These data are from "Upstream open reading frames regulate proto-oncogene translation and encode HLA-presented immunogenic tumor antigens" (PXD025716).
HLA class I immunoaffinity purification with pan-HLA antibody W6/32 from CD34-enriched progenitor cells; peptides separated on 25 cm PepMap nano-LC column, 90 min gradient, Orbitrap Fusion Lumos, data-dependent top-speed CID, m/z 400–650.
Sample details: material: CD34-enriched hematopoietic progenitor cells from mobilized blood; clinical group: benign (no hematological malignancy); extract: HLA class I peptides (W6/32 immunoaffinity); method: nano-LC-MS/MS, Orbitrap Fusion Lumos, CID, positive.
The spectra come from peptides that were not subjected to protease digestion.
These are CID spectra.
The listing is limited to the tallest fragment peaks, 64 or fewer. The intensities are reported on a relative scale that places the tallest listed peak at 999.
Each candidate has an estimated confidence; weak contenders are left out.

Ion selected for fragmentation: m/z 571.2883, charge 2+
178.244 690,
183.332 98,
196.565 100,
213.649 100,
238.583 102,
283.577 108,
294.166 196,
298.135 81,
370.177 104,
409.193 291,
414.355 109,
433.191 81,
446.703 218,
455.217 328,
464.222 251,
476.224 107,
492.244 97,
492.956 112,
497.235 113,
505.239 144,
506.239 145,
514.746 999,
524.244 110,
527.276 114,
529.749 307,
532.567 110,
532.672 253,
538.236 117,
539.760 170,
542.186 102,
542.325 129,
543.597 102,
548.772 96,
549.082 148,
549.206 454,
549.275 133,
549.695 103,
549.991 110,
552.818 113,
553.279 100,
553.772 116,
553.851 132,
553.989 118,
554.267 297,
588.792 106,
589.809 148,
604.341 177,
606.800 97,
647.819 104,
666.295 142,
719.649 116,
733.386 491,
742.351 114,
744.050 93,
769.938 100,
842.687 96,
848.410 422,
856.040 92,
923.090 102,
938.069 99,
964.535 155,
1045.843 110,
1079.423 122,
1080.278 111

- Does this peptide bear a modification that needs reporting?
  The answer is no.

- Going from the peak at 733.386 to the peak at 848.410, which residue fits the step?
  That is a gap of 115.024, so it matches aspartate (D) (residue mass 115.027).

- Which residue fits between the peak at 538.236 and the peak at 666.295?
  A residue mass of 128.059, that of glutamine (Q), matches the observed gap of 128.059.

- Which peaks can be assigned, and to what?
  294.166 [b2], 409.193 [b3], 446.703 [b7-NH3²⁺], 455.217 [b7²⁺], 538.236 [b4], 604.341 [y5], 666.295 [b5], 733.386 [y6], 848.410 [y7]

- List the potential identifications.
  HRDEQSRTL (confidence 0.99)

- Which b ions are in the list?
  b2, b3, b4, b5 and b7.

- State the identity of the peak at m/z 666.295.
  m/z 666.295 corresponds to b5, i.e. the first 5 residues (HRDEQ), charge 1+.